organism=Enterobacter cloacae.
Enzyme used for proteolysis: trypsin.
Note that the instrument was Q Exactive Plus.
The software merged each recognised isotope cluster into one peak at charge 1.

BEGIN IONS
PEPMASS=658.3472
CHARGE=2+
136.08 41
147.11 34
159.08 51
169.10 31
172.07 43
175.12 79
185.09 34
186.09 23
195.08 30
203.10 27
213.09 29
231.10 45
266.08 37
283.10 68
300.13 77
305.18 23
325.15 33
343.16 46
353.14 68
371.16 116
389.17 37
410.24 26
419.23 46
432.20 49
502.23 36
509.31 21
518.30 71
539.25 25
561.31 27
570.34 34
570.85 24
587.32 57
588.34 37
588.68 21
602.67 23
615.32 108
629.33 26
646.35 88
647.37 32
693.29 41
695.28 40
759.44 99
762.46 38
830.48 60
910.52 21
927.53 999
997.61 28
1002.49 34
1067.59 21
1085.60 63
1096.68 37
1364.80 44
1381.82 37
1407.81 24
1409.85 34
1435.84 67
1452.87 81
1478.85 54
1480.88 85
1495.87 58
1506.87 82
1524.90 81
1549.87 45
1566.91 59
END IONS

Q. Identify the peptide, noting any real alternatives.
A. ETGTPAIQVNTGK (99%)

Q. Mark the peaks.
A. 147.11 (y1), 159.08 (internal TG), 169.10 (internal PA), 203.10 (a2), 213.09 (b2-H2O), 231.10 (b2), 305.18 (y3), 371.16 (b4-H2O), 389.17 (b4), 410.24 (internal PAIQ), 419.23 (y4), 509.31 (internal PAIQV), 518.30 (y5), 539.25 (b6-H2O), 629.33 (y6-NH3), 646.35 (y6), 759.44 (y7), 830.48 (y8), 927.53 (y9), 1067.59 (y11-H2O), 1085.60 (y11)